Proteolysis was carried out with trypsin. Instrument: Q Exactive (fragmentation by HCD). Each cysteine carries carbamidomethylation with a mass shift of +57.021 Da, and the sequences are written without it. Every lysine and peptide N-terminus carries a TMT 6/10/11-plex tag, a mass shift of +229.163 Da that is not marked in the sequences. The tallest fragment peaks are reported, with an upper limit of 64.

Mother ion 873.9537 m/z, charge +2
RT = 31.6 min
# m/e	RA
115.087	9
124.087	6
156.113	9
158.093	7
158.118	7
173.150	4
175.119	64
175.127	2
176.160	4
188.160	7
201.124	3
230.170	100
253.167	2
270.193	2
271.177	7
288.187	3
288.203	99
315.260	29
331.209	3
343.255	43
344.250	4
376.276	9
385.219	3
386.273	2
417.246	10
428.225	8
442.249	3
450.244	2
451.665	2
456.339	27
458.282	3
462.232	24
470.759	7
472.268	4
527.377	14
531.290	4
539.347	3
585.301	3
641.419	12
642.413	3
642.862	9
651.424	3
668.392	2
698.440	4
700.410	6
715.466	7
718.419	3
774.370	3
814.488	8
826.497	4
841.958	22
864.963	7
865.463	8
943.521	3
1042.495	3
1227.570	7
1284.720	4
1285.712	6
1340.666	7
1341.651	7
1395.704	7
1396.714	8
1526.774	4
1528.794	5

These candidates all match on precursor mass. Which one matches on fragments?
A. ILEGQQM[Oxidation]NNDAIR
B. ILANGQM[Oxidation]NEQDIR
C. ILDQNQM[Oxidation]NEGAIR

The answer is ILANGQM[Oxidation]NEQDIR, option B.

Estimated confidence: very high, 99%
Assigned peaks:
| m/z | ion |
|---|---|
| 230.170 | cleaved tag |
| 288.203 | y2 |
| 175.119 | y1 |
| 343.255 | b1 |
| 315.260 | a1 |
| 456.339 | b2 |
| 841.958 | precursor-CH4SO++ |
| 527.377 | b3 |
| 641.419 | b4 |
| 1396.714 | b11-CH4SO iso1 |
| 271.177 | y2-NH3 |
| 1395.704 | b11-CH4SO |
| 1227.570 | y11-CH4SO |
| 158.093 | y1-NH3 |
| 826.497 | b6 |
| 698.440 | b5 |
| 531.290 | y4 |
| 1042.495 | y9-CH4SO |
| 774.370 | y6 |
| 385.219 | y3-H2O |
| 270.193 | y2-H2O |